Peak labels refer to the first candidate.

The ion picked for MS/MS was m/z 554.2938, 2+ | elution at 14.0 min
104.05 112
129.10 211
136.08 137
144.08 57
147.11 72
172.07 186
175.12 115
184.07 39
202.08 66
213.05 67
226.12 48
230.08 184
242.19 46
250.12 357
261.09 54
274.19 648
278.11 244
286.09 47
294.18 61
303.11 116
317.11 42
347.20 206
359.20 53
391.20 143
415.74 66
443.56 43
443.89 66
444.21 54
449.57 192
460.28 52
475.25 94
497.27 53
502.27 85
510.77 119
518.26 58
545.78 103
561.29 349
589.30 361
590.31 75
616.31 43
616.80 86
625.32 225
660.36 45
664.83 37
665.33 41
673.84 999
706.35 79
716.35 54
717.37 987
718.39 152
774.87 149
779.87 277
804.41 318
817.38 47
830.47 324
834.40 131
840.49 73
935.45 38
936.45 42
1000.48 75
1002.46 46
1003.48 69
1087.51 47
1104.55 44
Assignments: 175.12: y1 +R; 274.19: y2 +V; 518.26: y4 +ED; 589.30: y5 +A; 359.20: y6^2 +K; 830.47: y7 +L; 415.74: y7^2; 497.27: y8^2 +Y; 278.11: b2 +NY; 391.20: b3 +L; 834.40: b7; 261.09: b2-NH3; 502.27: b4-NH3; 817.38: b7-NH3; 250.12: a2; 545.78: p-NH3^2; 444.21: int(KAED); 136.08: Imm-Y
Plausible peptides:
1. NYLKAEDVR	0.99
Chemical formula: C48H78N14O16
Error: +0.9 ppm
Intensity explained: 32%
Bond coverage: 7 of 8
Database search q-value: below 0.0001
Protein match: Signal peptidase I (Celly_0251, F0RH48)
Organism: Cellulophaga lytica
Precursor neutral mass: 1106.573 Da
Order not shown by the fragments: E6-D7
Likely co-fragmented peptide: NGMSGAEIAEK [z=2] - 147.11: y1; 172.07: b2; 303.11: b3; 460.28: y4; 660.36: y6; 717.37: y7; 804.41: y8; 935.45: y9

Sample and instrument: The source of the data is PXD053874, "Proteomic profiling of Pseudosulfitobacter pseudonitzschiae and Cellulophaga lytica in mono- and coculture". Species listed for the study: Cellulophaga lytica and Pseudosulfitobacter pseudonitzschiae. Sample conditions: material: cells from agar colonies; medium: RMAR agar (1.2% agar). Proteolytic enzyme: trypsin. How were the spectra acquired? On Orbitrap Exploris 480, using HCD.